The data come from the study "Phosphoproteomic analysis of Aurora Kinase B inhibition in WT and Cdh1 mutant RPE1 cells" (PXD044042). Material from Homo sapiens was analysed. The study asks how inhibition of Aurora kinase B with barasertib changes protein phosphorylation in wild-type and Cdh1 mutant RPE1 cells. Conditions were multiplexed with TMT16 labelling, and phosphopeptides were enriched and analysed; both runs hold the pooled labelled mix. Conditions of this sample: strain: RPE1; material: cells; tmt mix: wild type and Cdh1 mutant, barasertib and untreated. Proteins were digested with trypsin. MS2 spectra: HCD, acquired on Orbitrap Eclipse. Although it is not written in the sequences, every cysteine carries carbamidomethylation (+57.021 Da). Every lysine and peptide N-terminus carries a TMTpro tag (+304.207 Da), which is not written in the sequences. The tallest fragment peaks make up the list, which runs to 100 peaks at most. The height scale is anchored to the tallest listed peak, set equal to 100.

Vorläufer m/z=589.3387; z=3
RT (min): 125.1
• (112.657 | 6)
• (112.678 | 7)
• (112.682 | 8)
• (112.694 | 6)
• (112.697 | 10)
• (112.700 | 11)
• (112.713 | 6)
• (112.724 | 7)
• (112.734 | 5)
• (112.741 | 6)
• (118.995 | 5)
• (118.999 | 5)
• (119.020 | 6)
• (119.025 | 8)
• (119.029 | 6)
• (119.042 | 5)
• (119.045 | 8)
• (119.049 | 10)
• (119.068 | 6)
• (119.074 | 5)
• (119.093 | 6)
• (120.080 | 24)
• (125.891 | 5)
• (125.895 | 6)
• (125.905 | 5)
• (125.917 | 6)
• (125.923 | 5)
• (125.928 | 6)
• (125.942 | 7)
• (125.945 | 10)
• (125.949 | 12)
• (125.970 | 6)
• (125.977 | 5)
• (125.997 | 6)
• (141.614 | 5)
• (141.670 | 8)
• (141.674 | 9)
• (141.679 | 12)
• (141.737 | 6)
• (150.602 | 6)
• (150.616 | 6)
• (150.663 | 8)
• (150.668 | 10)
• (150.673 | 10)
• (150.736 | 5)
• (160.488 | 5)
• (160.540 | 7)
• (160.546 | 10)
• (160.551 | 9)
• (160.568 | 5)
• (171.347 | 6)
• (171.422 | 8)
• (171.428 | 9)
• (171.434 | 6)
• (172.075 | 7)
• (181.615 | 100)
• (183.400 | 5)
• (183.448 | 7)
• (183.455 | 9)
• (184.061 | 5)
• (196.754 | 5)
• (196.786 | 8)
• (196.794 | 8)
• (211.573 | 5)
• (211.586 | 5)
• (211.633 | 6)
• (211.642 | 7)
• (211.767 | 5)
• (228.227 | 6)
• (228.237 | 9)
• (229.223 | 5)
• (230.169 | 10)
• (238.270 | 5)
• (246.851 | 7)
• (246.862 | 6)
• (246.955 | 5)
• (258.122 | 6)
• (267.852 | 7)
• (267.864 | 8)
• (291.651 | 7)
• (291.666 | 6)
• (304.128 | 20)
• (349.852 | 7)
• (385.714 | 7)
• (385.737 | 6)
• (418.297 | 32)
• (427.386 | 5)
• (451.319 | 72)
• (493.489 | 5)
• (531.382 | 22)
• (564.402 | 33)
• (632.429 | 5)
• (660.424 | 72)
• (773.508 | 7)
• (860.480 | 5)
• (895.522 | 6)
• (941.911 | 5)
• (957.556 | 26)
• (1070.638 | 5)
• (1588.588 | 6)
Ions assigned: 451.32 (y1 +K); 564.40 (y2 +L); 418.30 (b1 +L); 531.38 (b2 +L); 660.42 (b3 +E); 773.51 (b4 +L); 895.52 (y5-H3PO4); 957.56 (b6-H3PO4); 632.43 (a3); 120.08 (Imm-F)
Putative peptide: LLELDS[+79.9663]FLK
P(correct): 99%
Also possible: none in contention
Formula: C67[13C]14H135N12[15N]4O24P
Mass error: +1.1 ppm
Explained intensity: 30%
Measured neutral mass: 1764.994 Da
Order taken from the database: D5-F7